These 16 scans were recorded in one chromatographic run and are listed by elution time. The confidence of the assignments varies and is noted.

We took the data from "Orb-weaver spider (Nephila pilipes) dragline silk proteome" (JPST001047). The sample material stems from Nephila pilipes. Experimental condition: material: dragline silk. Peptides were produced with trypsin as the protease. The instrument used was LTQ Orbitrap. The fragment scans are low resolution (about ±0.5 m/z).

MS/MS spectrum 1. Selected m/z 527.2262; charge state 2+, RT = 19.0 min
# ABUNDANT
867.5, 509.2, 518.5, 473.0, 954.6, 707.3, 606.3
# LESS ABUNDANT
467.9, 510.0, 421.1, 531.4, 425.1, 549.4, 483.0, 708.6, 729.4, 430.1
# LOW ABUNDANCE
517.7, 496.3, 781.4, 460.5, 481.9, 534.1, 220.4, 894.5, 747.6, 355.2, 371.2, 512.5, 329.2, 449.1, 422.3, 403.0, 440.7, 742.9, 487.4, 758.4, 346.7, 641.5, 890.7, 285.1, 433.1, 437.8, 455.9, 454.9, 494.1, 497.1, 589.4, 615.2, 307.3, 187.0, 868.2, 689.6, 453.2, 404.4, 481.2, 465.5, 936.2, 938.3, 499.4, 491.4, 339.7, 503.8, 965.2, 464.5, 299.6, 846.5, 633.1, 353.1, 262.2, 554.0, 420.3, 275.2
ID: VSC[+57.0215]TGQNC[+57.0215]K (near certain)
Explained peaks: 867.5 -> y7, 518.5 -> p-H2O++, 954.6 -> y8, 707.3 -> y6, 606.3 -> y5, 421.1 -> y3, 531.4 -> y4-H2O, 549.4 -> y4, 729.4 -> b7-H2O, 747.6 -> b7, 329.2 -> b3-H2O, 487.4 -> b5-H2O, 615.2 -> b6-H2O, 307.3 -> y2

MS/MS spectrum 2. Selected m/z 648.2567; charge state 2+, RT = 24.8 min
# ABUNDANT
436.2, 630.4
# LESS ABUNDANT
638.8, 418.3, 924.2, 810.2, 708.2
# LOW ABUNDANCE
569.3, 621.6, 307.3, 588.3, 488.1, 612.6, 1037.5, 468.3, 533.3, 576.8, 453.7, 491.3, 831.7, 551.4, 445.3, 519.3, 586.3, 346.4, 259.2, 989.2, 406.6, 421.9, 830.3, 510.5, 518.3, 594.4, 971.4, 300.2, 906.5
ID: EELNTDDGN[+0.9840]C[+57.0215]K (very likely)
Explained peaks: 638.8 -> p-H2O++, 924.2 -> y8, 810.2 -> y7, 569.3 -> b5-H2O, 307.3 -> y2, 1037.5 -> y9, 468.3 -> b4-H2O, 453.7 -> y8-H2O++

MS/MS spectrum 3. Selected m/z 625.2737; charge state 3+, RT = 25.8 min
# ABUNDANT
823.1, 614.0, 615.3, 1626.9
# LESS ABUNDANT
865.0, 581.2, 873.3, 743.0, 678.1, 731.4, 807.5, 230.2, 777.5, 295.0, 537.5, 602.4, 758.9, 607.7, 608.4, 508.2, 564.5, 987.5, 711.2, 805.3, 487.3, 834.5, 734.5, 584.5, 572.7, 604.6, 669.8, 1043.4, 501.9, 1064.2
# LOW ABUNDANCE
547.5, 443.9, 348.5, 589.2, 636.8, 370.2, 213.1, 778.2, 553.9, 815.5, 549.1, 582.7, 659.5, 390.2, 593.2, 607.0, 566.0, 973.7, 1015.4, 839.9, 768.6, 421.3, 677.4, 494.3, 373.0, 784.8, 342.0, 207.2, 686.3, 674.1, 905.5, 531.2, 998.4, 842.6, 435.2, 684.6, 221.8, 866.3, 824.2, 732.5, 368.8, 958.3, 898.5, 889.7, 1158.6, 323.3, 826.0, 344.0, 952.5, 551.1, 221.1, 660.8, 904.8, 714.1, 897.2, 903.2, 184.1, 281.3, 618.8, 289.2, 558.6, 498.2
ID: KDDKN[+0.9840]GPC[+57.0215]VKPDEC[+57.0215]PN (near certain)
Explained peaks: 823.1 -> b14++, 873.3 -> y15++, 743.0 -> b13++, 678.1 -> b12++, 731.4 -> y6, 230.2 -> y2, 602.4 -> b5, 608.4 -> y10++, 487.3 -> b4, 584.5 -> b5-H2O, 572.7 -> b10++, 636.8 -> y11++, 213.1 -> y2-NH3, 659.5 -> b6, 390.2 -> y3, 1015.4 -> b9, 732.5 -> y6 13C

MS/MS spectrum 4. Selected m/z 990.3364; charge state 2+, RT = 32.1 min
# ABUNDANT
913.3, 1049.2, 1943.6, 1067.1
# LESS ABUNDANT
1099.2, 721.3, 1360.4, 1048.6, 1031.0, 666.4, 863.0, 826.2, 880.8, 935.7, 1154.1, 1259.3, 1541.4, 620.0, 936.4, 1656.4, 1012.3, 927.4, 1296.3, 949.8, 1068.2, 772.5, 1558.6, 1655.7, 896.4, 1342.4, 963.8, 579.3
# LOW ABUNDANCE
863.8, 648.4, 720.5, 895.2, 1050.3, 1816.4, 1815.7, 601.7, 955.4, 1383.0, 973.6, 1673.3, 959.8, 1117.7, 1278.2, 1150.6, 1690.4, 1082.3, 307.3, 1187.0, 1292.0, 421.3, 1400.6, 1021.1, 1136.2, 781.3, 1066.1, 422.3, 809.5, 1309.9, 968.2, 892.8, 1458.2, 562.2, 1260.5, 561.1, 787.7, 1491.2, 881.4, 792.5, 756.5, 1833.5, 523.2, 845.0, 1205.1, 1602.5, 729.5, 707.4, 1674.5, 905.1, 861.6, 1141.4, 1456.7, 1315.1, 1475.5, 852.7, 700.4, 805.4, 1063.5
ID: C[+57.0215]DC[+57.0215]SN[-17.0265]TC[+57.0215]SVSC[+57.0215]SGTNC[+57.0215]K (likely)
Explained peaks: 913.3 -> y8, 1049.2 -> b9-H2O, 1067.1 -> b9, 1099.2 -> y10, 721.3 -> b6, 1360.4 -> y12, 666.4 -> y6, 863.0 -> b7-H2O, 826.2 -> y7, 880.8 -> b7, 1154.1 -> b10, 1259.3 -> y11, 1541.4 -> b14-H2O, 620.0 -> b5, 1656.4 -> b15-NH3, 1012.3 -> y9, 1296.3 -> b11-H2O, 1068.2 -> b9 13C, 1342.4 -> y12-H2O, 579.3 -> y5, 863.8 -> b7-H2O 13C, 895.2 -> y8-H2O, 1050.3 -> b9-H2O 13C, 1816.4 -> b16-NH3, 1673.3 -> b15, 1082.3 -> y10-NH3, 1136.2 -> b10-H2O, 968.2 -> b8, 1260.5 -> y11 13C

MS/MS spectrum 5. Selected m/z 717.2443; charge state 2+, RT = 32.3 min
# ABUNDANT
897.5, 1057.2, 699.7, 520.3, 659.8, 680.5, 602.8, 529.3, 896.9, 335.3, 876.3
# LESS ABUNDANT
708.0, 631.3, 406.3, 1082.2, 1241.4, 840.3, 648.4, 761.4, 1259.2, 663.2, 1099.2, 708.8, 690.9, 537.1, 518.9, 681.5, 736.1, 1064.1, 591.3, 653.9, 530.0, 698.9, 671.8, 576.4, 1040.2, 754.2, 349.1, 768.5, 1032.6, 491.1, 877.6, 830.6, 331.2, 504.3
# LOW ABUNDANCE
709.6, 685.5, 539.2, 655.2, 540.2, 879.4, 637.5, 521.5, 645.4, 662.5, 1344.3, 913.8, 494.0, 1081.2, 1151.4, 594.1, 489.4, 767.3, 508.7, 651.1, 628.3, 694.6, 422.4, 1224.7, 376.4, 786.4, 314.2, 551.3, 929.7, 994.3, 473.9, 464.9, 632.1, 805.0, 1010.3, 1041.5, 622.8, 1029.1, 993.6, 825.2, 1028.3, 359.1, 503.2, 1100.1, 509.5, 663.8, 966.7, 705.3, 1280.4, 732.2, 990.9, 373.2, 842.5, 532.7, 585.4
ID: N[+0.9840]GGFC[+57.0215]GC[+57.0215]C[+57.0215]NAC[+57.0215]R (near certain)
Explained peaks: 897.5 -> y7, 1057.2 -> y8, 520.3 -> y4, 659.8 -> y11++, 680.5 -> y5, 602.8 -> y9++, 529.3 -> y8++, 335.3 -> y2, 708.0 -> p-H2O++, 631.3 -> y10++, 406.3 -> y3, 1241.4 -> b11-H2O, 840.3 -> y6, 1259.2 -> b11, 663.2 -> y5-NH3, 1099.2 -> b10, 537.1 -> b5, 681.5 -> y5 13C, 754.2 -> b7, 1010.3 -> b9-H2O, 1028.3 -> b9, 359.1 -> b4-H2O, 1100.1 -> b10 13C

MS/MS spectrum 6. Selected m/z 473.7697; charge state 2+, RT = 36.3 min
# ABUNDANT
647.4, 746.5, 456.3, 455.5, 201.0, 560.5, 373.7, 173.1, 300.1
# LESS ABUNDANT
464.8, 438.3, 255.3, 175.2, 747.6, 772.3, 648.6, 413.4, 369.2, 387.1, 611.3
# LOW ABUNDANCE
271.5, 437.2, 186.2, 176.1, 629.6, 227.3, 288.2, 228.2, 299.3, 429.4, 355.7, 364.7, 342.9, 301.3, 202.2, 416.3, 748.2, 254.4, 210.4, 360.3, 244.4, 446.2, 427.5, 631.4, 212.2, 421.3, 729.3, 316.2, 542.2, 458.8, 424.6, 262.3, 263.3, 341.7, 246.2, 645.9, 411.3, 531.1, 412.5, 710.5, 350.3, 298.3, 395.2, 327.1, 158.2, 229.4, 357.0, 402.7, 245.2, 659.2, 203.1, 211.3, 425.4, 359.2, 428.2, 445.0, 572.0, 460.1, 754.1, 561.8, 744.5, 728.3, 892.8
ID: SLVSSGQIR (near certain)
Explained peaks: 647.4 -> y6, 746.5 -> y7, 456.3 -> b5-H2O or y4-NH3, 201.0 -> b2, 560.5 -> y5, 373.7 -> y7++, 173.1 -> a2, 300.1 -> b3, 464.8 -> p-H2O++, 175.2 -> y1, 747.6 -> y7 13C, 772.3 -> b8, 648.6 -> y6 13C, 369.2 -> b4-H2O, 387.1 -> b4, 288.2 -> y2, 416.3 -> y3, 446.2 -> a5, 631.4 -> a7

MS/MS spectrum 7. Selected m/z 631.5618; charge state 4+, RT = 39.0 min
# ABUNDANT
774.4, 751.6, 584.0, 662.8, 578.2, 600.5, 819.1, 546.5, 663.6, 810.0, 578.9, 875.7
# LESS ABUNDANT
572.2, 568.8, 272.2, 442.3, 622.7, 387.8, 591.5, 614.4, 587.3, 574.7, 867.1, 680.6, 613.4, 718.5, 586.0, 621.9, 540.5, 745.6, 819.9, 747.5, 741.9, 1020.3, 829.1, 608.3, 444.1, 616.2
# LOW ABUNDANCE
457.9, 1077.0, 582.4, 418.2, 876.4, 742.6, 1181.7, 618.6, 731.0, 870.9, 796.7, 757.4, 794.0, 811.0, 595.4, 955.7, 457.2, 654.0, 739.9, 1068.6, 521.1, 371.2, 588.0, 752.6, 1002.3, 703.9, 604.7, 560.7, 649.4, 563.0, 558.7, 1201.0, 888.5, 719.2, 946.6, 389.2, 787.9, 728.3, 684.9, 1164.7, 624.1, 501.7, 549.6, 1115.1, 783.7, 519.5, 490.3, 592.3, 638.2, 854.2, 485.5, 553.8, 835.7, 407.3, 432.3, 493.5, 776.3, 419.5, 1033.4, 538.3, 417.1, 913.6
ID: KSKPAATGGN[+0.9840]DQPAPNTIC[+57.0215]ENVPR (likely); alternatively KSKPAATGGNDQ[+0.9840]PAPNTIC[+57.0215]ENVPR (long shot)
Explained peaks (first sequence): 774.4 -> y6, 751.6 -> b22+++, 584.0 -> b18+++, 662.8 -> b14++, 600.5 -> y10++, 819.1 -> b17++, 546.5 -> b17+++, 810.0 -> b17-H2O++, 578.9 -> b12++, 875.7 -> b18++, 272.2 -> y2, 442.3 -> b14+++, 387.8 -> y6++, 614.4 -> y5, 680.6 -> b20+++, 718.5 -> b21+++, 955.7 -> b19++

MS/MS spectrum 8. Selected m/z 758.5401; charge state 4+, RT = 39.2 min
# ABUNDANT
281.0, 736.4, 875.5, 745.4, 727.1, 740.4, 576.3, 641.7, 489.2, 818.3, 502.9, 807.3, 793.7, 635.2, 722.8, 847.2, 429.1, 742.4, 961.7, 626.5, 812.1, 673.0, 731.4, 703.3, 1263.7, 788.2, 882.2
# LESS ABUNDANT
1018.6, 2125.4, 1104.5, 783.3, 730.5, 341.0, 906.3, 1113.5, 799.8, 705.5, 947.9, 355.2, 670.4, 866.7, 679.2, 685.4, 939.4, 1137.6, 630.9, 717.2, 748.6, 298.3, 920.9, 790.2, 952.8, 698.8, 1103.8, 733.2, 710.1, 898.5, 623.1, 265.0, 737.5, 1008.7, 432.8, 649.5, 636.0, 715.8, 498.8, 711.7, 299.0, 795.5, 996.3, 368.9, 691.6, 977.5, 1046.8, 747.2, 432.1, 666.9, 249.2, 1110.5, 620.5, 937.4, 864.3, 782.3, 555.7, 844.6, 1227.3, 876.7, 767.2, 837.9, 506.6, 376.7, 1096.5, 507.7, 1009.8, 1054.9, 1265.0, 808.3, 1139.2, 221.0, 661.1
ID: QC[+57.0215]SC[+57.0215]VC[+57.0215]SGGNN[+0.9840]GGGGNNNVC[+57.0215]AVAC[+57.0215]SPGC[+57.0215]R (very likely)
Explained peaks: 736.4 -> y6, 875.5 -> y17++, 727.1 -> b15++, 576.3 -> y5, 641.7 -> b12++, 489.2 -> y4, 818.3 -> y15++, 807.3 -> y7, 635.2 -> b5, 847.2 -> y16++, 961.7 -> y19++, 882.2 -> b7, 1018.6 -> y20++, 906.3 -> y8, 947.9 -> b19++, 670.4 -> b13++, 939.4 -> b8, 1137.6 -> y10, 790.2 -> y14++ or y7-NH3, 698.8 -> b14++, 898.5 -> b18++, 737.5 -> y6 13C, 636.0 -> b5 13C, 498.8 -> b9++, 996.3 -> b9, 977.5 -> y9, 1046.8 -> y21++, 864.3 -> b7-H2O, 555.7 -> b10++, 767.2 -> a6, 837.9 -> y16-H2O++, 808.3 -> y7 13C

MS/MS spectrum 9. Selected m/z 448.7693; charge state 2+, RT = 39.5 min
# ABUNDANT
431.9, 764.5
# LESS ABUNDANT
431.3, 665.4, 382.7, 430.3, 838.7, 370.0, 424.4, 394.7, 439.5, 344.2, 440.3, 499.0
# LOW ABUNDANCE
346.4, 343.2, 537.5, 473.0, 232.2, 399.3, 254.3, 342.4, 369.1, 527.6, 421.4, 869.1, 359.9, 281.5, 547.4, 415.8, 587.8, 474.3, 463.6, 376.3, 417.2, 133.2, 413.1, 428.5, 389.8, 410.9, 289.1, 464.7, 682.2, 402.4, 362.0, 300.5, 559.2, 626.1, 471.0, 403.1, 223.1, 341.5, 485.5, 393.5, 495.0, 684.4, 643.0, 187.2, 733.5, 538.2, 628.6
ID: RPGIIQVN (very likely)
Explained peaks: 764.5 -> b7, 665.4 -> b6, 382.7 -> b7++, 424.4 -> b4, 343.2 -> y3-NH3, 537.5 -> b5, 232.2 -> y2, 254.3 -> b2

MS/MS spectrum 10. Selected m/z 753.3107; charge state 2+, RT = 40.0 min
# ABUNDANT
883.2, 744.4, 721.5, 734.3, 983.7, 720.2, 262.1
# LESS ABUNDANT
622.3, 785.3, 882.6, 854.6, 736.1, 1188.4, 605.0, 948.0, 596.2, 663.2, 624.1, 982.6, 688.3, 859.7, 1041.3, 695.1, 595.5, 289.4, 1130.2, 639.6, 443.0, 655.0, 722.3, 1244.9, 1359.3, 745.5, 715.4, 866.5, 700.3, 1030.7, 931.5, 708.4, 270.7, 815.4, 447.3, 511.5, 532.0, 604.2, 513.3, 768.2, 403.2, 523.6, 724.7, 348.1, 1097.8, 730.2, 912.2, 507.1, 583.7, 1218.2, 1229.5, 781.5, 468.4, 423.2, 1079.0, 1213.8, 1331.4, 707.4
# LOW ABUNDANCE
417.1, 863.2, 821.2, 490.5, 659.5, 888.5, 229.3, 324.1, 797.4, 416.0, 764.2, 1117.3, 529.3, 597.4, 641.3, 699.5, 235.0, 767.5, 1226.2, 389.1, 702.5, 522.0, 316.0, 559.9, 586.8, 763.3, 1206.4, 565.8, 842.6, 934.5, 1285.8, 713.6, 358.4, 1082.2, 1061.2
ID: C[+57.0215]QSFVYGGC[+57.0215]Q[+0.9840]GNK (toss-up); alternatively C[+57.0215]QSFVYGGC[+57.0215]QGN[+0.9840]K (toss-up)
Explained peaks (first sequence): 744.4 -> p-H2O++, 721.5 -> y7, 983.7 -> y9, 622.3 -> b5, 785.3 -> b6, 882.6 -> b8-NH3, 1188.4 -> b10, 1041.3 -> b9-H2O, 289.4 -> b2, 443.0 -> y8++, 722.3 -> y7 13C, 447.3 -> y4, 604.2 -> b5-H2O, 767.5 -> b6-H2O, 842.6 -> b7

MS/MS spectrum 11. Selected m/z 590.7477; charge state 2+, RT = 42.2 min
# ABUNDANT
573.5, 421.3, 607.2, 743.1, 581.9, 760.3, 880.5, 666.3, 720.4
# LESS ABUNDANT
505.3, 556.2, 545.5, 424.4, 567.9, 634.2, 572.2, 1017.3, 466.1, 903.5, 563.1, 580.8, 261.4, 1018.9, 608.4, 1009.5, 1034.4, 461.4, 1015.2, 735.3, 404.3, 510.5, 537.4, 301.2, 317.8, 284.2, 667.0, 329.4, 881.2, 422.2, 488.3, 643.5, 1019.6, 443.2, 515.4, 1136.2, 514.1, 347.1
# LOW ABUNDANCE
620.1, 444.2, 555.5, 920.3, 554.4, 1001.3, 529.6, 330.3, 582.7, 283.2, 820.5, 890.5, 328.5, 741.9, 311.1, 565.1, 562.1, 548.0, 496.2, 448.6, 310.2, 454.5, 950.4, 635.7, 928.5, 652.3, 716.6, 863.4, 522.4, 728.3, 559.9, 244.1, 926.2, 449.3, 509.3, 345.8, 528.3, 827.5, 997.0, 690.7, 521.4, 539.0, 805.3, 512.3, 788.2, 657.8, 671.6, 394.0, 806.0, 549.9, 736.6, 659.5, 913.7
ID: GNEC[+57.0215]LWC[+57.0215]NK (near certain)
Explained peaks: 421.3 -> y3, 607.2 -> y4, 581.9 -> p-H2O++, 760.3 -> b6, 880.5 -> y6, 720.4 -> y5, 505.3 -> y7++, 556.2 -> b5-H2O, 261.4 -> y2, 1009.5 -> y7, 1034.4 -> b8, 301.2 -> b3, 284.2 -> b3-NH3, 422.2 -> y3 13C, 443.2 -> b4-H2O, 920.3 -> b7, 283.2 -> b3-H2O, 863.4 -> y6-NH3

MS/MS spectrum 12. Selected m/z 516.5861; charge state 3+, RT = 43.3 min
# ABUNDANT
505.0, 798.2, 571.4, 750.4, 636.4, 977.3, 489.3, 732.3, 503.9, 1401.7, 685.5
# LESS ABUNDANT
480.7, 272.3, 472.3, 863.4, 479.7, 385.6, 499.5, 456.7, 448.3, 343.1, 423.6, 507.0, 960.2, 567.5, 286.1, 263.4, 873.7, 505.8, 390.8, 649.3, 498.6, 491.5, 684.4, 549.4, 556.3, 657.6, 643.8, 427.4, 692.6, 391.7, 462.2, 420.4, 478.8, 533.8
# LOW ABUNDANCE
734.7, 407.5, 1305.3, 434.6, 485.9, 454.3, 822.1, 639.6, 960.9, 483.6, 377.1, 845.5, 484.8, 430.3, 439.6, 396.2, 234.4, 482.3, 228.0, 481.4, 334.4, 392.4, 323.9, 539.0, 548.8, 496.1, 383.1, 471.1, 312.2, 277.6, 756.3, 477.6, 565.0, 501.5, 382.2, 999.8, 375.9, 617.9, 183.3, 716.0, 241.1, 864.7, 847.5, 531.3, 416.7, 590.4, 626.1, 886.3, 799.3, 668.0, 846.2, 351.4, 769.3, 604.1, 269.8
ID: KN[+0.9840]GNGVNLNSEWSK (toss-up); alternatively KNGN[+0.9840]GVNLNSEWSK (toss-up)
Explained peaks (first sequence): 571.4 -> b6, 750.4 -> y6, 636.4 -> y5, 489.3 -> y8++, 732.3 -> y6-H2O, 1401.7 -> b13, 685.5 -> b7, 472.3 -> b5, 863.4 -> y7, 456.7 -> b9++, 343.1 -> b7++, 567.5 -> y10++, 286.1 -> b6++, 390.8 -> b8-H2O++, 549.4 -> y4, 420.4 -> y3, 454.3 -> b5-H2O, 539.0 -> y9++, 565.0 -> b11++, 531.3 -> y4-H2O

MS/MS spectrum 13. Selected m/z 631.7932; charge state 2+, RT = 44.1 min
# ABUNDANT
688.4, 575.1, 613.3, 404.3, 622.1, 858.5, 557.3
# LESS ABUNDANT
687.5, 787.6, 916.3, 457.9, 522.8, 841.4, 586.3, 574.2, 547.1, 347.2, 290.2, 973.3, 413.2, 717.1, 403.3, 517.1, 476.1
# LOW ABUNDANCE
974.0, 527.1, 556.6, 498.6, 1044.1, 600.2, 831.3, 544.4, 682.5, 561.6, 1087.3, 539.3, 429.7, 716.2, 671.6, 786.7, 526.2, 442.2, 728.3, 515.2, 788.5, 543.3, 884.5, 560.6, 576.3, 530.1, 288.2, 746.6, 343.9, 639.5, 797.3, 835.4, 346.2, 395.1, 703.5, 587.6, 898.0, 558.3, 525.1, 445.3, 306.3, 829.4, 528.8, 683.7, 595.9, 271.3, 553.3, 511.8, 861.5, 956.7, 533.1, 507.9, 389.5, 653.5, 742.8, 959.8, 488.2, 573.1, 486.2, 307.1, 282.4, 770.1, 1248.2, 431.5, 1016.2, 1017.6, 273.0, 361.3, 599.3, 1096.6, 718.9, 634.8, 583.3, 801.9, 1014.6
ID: SMADAVGGGLGGN[+0.9840]R (very likely)
Explained peaks: 688.4 -> y8, 575.1 -> b6, 404.3 -> y4, 858.5 -> y10, 557.3 -> b6-H2O or y6-NH3, 787.6 -> y9, 916.3 -> b11, 457.9 -> b5-H2O, 522.8 -> y12++, 841.4 -> b10-H2O or y10-NH3, 574.2 -> y6, 547.1 -> a6, 347.2 -> y3, 290.2 -> y2 or b3, 517.1 -> y5, 476.1 -> b5, 831.3 -> a10, 429.7 -> y10++, 728.3 -> b9-H2O, 788.5 -> y9 13C, 576.3 -> b6 13C

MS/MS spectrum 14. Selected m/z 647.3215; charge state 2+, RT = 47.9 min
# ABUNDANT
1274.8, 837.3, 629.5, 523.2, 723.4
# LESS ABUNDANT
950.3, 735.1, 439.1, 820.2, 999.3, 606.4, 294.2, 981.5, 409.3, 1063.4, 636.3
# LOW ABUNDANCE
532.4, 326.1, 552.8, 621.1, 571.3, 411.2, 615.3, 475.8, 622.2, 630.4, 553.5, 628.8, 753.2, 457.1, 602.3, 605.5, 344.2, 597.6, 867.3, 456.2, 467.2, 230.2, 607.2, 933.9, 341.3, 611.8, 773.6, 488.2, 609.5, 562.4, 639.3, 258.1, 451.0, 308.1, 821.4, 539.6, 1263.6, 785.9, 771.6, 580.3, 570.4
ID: Q[+0.9840]TLINSINDM[+15.9949]K (near certain)
Explained peaks: 837.3 -> y7, 523.2 -> y4, 723.4 -> y6, 950.3 -> y8, 439.1 -> b4-H2O, 820.2 -> y7-NH3, 294.2 -> y2, 409.3 -> y3, 1063.4 -> y9, 636.3 -> y5, 532.4 -> y9++, 326.1 -> b3-H2O, 571.3 -> b5, 475.8 -> y8++, 753.2 -> b7-H2O, 457.1 -> b4, 344.2 -> b3, 867.3 -> b8-H2O, 821.4 -> y7-NH3 13C

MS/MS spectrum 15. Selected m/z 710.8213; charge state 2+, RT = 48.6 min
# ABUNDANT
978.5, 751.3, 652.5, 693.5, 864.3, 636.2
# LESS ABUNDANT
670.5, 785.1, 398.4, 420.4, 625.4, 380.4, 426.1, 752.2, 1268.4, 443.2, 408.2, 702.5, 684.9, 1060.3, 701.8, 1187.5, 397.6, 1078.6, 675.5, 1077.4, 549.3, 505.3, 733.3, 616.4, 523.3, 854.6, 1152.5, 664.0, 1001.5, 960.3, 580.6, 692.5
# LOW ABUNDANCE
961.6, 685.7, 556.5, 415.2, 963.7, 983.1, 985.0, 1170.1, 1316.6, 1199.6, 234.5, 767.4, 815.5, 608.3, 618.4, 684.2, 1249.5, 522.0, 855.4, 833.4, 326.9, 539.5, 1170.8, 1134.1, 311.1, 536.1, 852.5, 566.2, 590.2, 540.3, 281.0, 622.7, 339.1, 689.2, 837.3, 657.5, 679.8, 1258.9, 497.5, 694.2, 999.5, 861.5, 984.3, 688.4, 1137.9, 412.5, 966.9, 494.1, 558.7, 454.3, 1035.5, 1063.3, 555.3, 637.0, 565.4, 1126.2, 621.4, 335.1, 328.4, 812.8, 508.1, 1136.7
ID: NGN[+0.9840]GVNLN[+0.9840]SEWSK (very likely)
Explained peaks: 978.5 -> y8, 751.3 -> y6, 652.5 -> b7-H2O, 864.3 -> y7, 636.2 -> y5, 670.5 -> b7, 785.1 -> b8, 420.4 -> y3, 625.4 -> y11++, 426.1 -> b5-NH3, 752.2 -> y6 13C, 443.2 -> b5, 701.8 -> p-H2O++, 1187.5 -> b11, 1077.4 -> y9, 549.3 -> y4, 733.3 -> y6-H2O, 1001.5 -> b10, 960.3 -> y8-H2O, 415.2 -> a5, 767.4 -> b8-H2O, 1249.5 -> y11

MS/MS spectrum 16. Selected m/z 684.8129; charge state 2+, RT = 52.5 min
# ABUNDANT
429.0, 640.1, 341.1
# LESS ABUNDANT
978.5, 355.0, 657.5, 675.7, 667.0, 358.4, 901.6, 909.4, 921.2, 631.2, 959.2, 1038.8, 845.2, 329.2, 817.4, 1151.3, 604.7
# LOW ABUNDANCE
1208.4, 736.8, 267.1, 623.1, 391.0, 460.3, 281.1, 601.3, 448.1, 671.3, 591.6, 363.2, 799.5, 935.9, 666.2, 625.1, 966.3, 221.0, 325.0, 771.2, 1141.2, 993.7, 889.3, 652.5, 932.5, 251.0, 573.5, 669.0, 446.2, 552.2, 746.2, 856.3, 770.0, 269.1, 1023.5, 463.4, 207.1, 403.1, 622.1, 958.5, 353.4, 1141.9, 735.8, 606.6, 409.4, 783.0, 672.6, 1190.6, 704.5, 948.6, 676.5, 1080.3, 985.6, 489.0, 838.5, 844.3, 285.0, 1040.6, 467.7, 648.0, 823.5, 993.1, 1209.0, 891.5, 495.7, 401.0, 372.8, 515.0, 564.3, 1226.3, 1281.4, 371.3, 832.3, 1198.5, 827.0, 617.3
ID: GIGYGPGSGYGGGAGAA (very likely)
Explained peaks: 978.5 -> y13, 675.7 -> p-H2O++, 909.4 -> b10, 921.2 -> y12, 1151.3 -> b14, 1208.4 -> b15, 623.1 -> y8, 391.0 -> b4, 460.3 -> y7, 448.1 -> b5, 671.3 -> b8-H2O, 363.2 -> a4, 966.3 -> b11